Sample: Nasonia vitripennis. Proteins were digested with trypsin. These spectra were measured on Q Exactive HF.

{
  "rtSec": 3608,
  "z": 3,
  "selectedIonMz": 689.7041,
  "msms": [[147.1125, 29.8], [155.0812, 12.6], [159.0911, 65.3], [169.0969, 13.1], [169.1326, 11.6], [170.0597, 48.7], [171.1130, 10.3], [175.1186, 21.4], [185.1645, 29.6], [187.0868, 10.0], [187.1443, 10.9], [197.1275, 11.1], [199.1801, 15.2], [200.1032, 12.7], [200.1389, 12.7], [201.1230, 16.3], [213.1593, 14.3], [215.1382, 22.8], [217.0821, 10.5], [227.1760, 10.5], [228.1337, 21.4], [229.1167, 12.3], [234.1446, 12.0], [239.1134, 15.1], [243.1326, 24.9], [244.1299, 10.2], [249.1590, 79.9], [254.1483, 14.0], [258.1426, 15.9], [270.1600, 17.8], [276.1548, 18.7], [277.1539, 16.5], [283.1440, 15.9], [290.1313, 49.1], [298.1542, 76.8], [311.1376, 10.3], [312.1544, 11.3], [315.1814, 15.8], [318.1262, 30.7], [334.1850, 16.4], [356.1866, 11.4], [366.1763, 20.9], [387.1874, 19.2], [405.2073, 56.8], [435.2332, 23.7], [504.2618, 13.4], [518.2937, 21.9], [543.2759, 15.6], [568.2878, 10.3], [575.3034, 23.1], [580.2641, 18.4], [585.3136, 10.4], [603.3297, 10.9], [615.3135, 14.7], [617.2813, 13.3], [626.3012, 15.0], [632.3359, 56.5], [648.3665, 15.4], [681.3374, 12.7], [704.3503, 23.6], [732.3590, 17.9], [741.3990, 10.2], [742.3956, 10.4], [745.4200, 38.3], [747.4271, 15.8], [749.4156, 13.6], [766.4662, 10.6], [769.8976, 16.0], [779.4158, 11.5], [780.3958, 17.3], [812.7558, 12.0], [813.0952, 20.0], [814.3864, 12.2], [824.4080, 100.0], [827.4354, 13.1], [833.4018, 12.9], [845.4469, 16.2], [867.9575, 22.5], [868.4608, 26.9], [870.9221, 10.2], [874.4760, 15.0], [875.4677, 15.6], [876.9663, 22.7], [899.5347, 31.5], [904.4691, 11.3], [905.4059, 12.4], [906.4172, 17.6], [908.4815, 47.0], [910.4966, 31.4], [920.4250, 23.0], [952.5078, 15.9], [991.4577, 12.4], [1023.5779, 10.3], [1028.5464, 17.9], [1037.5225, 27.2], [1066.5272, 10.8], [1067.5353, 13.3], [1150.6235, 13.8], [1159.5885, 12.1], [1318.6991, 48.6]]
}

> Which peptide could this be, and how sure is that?
WKPVHTPALEYLNIGNSK (confident, 99%)

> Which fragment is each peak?
298.1542 → b2-NH3
159.0911 → imm. W
405.2073 → y4
632.3359 → y6
1318.6991 → y12
908.4815 → y8
745.4200 → y7
147.1125 → y1
1037.5225 → y9
868.4608 → y16-NH3^2
435.2332 → internal PVHT
876.9663 → y16^2
867.9575 → y16-H2O^2
518.2937 → y5
334.1850 → internal PVH
769.8976 → y14-H2O^2
315.1814 → b2
648.3665 → b5
615.3135 → y6-NH3
749.4156 → b6
234.1446 → y2

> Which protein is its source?
Carboxylic ester hydrolase (A0A7M7G1V6), residues 556 to 573 (other genes whose proteins hold it: 1).

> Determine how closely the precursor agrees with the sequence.
Calculated m/z: 689.7056; error: -2.1 ppm.

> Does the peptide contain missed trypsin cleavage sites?
Missed cleavages: none.

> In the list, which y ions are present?
y1, y2, y4, y5, y6, y7, y8, y9, y12 and y16.